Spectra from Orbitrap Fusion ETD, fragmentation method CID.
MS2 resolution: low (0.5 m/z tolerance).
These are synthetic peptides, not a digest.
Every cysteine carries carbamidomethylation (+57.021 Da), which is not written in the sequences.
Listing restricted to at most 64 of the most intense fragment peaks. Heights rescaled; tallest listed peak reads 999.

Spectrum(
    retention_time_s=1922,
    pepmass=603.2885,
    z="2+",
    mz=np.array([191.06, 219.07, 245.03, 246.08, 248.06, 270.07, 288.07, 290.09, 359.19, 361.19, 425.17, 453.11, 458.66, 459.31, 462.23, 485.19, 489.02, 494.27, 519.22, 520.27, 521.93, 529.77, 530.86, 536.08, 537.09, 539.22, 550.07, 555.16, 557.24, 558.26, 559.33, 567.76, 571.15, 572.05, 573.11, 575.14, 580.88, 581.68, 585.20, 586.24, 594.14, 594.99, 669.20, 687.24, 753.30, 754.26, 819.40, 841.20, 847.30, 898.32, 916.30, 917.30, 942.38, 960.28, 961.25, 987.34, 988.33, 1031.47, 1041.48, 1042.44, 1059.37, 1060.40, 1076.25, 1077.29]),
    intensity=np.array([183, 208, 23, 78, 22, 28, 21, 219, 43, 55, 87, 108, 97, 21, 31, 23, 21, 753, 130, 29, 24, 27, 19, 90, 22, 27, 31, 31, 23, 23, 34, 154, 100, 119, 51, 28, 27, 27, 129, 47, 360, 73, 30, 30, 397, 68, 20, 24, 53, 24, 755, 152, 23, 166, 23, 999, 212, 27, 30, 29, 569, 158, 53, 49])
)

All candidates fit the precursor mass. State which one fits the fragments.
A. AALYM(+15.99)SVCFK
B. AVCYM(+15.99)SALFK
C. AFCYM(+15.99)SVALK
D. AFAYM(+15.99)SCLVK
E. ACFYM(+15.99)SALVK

The answer is D. Looking at matched b and y ions, we get 2 for A, 3 for B, 5 for C, 16 for D and 6 for E.

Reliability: very high
Identified fragments: 191.06: a2 | 219.07: b2 | 246.08: y2 | 290.09: b3 | 359.19: y3 | 425.17: a4 | 453.11: b4 | 458.66: y7++ | 494.27: y8++ | 519.22: y4 | 520.27: y4 isotope | 567.76: y9++ | 594.14: p-H2O++ | 669.20: b6-H2O | 687.24: b6 | 753.30: y6 | 754.26: y6 isotope | 847.30: b7 | 898.32: y7-H2O | 916.30: y7 | 917.30: y7 isotope | 942.38: b8-H2O | 960.28: b8 | 961.25: b8 isotope | 987.34: y8 | 988.33: y8 isotope | 1041.48: b9-H2O | 1059.37: b9 | 1060.40: b9 isotope